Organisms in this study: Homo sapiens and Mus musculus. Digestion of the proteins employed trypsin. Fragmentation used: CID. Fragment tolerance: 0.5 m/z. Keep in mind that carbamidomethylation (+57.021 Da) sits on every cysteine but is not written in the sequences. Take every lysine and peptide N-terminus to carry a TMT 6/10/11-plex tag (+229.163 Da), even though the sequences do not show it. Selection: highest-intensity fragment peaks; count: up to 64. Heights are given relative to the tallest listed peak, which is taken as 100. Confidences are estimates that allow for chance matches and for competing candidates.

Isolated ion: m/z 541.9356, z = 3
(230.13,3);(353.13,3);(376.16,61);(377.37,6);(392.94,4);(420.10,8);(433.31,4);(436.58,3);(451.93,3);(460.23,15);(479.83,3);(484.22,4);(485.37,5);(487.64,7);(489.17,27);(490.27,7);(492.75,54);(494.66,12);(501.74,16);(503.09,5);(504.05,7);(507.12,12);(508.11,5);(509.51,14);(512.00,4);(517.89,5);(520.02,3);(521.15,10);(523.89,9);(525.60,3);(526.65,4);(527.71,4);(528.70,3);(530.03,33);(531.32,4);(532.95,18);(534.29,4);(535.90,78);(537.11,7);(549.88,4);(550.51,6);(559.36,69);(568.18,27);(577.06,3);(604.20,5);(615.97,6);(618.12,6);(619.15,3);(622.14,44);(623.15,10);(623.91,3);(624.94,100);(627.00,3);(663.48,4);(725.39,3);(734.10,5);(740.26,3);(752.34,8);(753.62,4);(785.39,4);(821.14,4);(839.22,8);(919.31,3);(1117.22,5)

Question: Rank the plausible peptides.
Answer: SFCQSYDMK (99%)

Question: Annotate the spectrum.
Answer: b8^2+ 624.94, prec-H2O^3+ 535.90, b7^2+ 559.36, y1 376.16, b6-H2O^2+ 492.75, y3 622.14, y2-H2O 489.17, b6^2+ 501.74, y2 507.12, y3 13C 623.15, b4 752.34, b5 839.22, b5^2+ 420.10, y2-H2O 13C 490.27, y2 13C 508.11, b7 1117.22, y3-H2O 604.20, y4 785.39, y5^2+ 436.58